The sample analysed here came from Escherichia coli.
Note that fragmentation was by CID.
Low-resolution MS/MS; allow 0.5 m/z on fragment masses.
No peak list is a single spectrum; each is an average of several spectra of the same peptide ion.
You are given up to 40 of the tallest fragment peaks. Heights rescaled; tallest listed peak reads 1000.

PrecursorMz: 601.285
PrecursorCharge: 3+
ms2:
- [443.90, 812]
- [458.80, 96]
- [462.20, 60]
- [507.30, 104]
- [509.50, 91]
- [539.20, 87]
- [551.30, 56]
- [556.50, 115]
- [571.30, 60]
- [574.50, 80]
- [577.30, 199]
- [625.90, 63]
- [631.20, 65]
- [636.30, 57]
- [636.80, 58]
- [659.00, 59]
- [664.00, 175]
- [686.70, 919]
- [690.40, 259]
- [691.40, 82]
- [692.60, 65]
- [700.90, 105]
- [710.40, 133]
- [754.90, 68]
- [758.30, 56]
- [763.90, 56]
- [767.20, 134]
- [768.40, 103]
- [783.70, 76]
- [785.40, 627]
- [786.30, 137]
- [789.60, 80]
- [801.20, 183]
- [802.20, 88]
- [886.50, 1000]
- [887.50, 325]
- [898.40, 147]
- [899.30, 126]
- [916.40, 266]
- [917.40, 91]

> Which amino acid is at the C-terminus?
Arginine (R)

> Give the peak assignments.
462.20 [y3], 577.30 [y4], 690.40 [y5], 789.60 [y6], 886.50 [y7], 443.90 [y7²⁺], 509.50 [y8²⁺], 785.40 [b6], 916.40 [b7], 458.80 [b7²⁺], 507.30 [b8²⁺], 763.90 [b12²⁺], 898.40 [b7-H2O], 754.90 [b12-H2O²⁺], 691.40 [y5 isotope], 786.30 [b6 isotope], 887.50 [y7 isotope], 917.40 [b7 isotope]

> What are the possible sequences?
TVC(cam)YNFMPVLDWTR - 99%